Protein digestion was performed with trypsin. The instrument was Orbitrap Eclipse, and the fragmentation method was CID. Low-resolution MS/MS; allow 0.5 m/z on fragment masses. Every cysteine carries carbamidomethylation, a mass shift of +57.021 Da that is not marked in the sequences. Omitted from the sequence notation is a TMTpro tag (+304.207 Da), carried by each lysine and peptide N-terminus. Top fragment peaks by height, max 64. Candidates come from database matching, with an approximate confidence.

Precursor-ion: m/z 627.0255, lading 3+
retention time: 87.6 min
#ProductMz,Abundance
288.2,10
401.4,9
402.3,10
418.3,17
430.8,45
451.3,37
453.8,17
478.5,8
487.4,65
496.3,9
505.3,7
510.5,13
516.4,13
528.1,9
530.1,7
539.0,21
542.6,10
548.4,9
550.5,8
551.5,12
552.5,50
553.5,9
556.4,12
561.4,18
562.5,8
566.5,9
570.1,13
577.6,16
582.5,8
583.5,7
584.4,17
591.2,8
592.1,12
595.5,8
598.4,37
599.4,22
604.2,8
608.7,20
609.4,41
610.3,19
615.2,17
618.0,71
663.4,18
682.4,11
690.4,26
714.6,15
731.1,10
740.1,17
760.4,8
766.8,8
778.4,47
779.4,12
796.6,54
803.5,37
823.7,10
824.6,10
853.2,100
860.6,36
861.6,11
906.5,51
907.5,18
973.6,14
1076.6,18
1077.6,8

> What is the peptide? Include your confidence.
ISQGLGLQDFDLIR (99%)

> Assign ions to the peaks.
| m/z | ion |
|---|---|
| 288.2 | y2 |
| 401.4 | y3 |
| 418.3 | b1 |
| 453.8 | y7++ |
| 478.5 | b7-H2O++ |
| 487.4 | b7++ or b2-H2O |
| 505.3 | b2 |
| 510.5 | y8++ |
| 516.4 | y4 |
| 539.0 | y9++ |
| 551.5 | b8++ |
| 595.5 | y10++ |
| 663.4 | y5 |
| 682.4 | b10++ |
| 690.4 | b4 |
| 740.1 | b11++ |
| 760.4 | y6-H2O |
| 778.4 | y6 |
| 779.4 | y6 M+1 |
| 796.6 | b12++ |
| 803.5 | b5 |
| 853.2 | b13++ |
| 860.6 | b6 |
| 861.6 | b6 M+1 |
| 906.5 | y7 |
| 907.5 | y7 M+1 |
| 973.6 | b7 |
| 1076.6 | y9 |
| 1077.6 | y9 M+1 |

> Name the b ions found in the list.
b1, b2, b4, b5, b6, b7, b8, b10, b11, b12 and b13.

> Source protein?
Protein kinase C zeta type (PRKCZ, Q05513), residues 243 to 256.